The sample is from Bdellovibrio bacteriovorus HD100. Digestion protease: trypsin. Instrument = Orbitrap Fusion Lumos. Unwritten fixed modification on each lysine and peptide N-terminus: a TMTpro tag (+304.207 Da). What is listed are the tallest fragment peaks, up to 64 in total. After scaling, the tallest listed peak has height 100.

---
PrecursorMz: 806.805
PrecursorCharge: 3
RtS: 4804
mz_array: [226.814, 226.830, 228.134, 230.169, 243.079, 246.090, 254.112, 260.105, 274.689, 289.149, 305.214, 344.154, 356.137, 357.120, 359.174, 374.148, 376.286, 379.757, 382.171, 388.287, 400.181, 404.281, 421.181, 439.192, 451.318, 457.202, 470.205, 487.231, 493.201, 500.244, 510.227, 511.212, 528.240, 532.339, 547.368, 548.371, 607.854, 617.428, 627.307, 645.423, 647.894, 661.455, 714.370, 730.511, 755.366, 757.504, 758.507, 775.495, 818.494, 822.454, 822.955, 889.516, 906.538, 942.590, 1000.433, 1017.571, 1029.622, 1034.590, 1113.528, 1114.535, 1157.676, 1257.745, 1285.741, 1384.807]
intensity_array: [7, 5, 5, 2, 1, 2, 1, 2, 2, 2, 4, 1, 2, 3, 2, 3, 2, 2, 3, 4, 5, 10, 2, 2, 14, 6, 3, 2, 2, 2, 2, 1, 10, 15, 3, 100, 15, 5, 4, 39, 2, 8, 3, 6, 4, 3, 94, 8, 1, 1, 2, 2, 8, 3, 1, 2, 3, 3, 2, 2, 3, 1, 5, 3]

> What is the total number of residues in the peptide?
The peptide has 17 residues.

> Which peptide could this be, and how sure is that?
VQLIPSSQGAVQMNLPK
ID confidence: 0.99

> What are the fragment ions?
int VQ 228.134, int MN 246.090, int QM 260.105, y2++ 274.689, whole tag 305.214, int SQGA 344.154, int VQM 359.174, int QMN 374.148, a1+ 376.286, int PSSQ 400.181, b1+ 404.281, y1+ 451.318, int PSSQG 457.202, int QMNL 487.231, int PSSQGA 528.240, b2+ 532.339, y2+ 548.371, a3+ 617.428, b3+ 645.423, y3+ 661.455, a4+ 730.511, b4+ 758.507, y4+ 775.495, y5-NH3+ 889.516, y5+ 906.538, b6+ 942.590, y6-NH3+ 1017.571, b7+ 1029.622, y6+ 1034.590, b8+ 1157.676, a10+ 1257.745, b10+ 1285.741, b11+ 1384.807

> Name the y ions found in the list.
y1, y2, y3, y4, y5 and y6.

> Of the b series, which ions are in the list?
b1, b2, b3, b4, b6, b7, b8, b10 and b11.

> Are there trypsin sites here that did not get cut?
None present.